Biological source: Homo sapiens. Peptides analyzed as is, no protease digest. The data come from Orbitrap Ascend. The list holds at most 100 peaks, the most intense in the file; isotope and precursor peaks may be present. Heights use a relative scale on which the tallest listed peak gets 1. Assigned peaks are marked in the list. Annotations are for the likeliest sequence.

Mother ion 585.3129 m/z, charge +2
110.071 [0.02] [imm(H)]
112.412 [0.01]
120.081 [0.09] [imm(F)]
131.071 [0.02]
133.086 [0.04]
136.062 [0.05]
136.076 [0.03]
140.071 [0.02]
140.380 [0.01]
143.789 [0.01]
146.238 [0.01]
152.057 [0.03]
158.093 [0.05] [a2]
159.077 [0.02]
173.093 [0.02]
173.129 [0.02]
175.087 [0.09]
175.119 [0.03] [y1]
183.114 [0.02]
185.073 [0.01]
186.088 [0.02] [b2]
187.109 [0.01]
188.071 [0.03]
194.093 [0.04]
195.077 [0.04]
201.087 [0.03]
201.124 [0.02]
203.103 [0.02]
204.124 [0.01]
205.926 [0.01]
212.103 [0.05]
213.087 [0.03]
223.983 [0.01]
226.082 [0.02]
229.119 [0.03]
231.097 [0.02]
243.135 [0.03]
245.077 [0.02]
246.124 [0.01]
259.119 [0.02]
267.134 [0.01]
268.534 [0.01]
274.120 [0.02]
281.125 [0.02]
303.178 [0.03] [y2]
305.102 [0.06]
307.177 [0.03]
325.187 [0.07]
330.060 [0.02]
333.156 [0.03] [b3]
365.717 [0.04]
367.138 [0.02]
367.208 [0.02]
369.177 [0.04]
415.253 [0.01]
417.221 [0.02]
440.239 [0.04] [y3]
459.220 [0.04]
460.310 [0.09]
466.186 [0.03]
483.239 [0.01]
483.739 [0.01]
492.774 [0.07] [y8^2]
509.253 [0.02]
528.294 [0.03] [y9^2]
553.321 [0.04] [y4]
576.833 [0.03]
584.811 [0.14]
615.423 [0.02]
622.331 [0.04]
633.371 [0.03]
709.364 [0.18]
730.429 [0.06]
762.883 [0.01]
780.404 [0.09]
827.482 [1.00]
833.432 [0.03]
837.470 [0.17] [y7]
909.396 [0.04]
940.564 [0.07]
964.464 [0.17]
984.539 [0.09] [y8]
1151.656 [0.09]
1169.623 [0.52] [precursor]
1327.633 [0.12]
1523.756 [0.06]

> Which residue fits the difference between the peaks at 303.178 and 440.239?
A gap of 137.061 fits histidine (H), residue mass 137.059.

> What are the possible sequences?
* NAFGNIIHQR 0.99

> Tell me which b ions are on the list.
b2 and b3.

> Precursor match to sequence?
The theoretical m/z is 585.3123, which gives an error of +0.9 ppm.

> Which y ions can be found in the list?
y1, y2, y3, y4, y7, y8 and y9.

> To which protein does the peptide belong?
Zinc finger protein 613 (ZNF613, Q6PF04), residues 107 to 116.